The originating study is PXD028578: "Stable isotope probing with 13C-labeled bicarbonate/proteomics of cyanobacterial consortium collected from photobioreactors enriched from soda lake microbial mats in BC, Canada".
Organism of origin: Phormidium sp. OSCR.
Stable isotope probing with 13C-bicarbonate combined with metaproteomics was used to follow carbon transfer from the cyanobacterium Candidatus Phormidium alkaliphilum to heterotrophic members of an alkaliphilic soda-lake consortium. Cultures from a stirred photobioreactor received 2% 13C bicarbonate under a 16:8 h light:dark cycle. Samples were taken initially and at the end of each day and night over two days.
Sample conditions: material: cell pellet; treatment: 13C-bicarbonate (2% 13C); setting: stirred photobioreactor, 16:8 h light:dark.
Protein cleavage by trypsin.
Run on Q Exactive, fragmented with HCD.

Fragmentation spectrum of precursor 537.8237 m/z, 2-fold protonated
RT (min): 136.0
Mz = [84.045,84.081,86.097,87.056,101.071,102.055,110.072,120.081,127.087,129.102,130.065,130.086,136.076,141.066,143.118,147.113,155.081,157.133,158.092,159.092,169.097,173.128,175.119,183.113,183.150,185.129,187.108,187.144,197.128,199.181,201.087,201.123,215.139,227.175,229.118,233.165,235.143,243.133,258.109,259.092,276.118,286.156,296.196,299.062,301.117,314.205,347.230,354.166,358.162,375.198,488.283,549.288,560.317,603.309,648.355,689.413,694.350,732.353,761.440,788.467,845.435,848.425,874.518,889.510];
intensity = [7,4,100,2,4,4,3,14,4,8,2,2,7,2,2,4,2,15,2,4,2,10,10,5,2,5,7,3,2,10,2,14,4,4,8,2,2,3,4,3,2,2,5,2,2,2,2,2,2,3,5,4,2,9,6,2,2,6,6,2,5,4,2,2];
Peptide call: ISILVSDLSK
Confidence in the match: firm
Alternative assignments: none found
Modifications: none
Formula: C48H87N11O16
Precursor mass error: -0.4 ppm
Matched intensity: 52%
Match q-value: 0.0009
Assignments: 84.081 (immonium K-NH3) | 86.097 (immonium L/I) | 129.102 (y1-H2O) | 130.086 (y1-NH3) | 147.113 (y1) | 169.097 (int VS-H2O) | 173.128 (a2) | 183.113 (b2-H2O) | 187.108 (int VS) | 199.181 (int IL-CO) | 201.123 (b2) | 227.175 (int IL) | 296.196 (b3-H2O) | 314.205 (b3) | 347.230 (y3) | 549.288 (y5) | 648.355 (y6) | 761.440 (y7) | 874.518 (y8)
Probably co-isolated: LDLEDLAER (2+), giving 175.119 (y1) | 229.118 (b2) | 375.198 (y3) | 488.283 (y4) | 603.309 (y5) | 732.353 (y6) | 845.435 (y7)